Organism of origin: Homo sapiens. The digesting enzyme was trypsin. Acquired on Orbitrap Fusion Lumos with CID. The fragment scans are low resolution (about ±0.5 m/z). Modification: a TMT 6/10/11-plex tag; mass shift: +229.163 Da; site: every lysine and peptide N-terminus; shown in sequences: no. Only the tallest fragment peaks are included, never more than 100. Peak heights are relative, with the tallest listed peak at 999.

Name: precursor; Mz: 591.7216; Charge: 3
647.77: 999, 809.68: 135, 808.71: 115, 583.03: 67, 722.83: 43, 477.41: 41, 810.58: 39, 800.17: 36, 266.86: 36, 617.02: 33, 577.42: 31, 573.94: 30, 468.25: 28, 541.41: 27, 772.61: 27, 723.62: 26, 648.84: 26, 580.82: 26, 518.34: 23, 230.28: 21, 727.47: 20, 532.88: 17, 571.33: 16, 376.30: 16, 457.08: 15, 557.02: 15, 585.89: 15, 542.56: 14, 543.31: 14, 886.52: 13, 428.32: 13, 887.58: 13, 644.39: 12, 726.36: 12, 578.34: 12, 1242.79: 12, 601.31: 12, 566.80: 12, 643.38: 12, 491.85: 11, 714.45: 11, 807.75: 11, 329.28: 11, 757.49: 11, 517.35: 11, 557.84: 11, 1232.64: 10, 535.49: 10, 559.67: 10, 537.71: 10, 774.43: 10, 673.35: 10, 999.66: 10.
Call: VVLPTFILEKR 90%
Mods: only the fixed ones; Molecular formula: C79[13C]8H147N17[15N]2O19; Calculated mass: 1772.1330 Da; Bonds covered: 4 of 10
What each peak is:
y10++	722.83
b10++	800.17
y2++	266.86
y8++	617.02
b3	541.41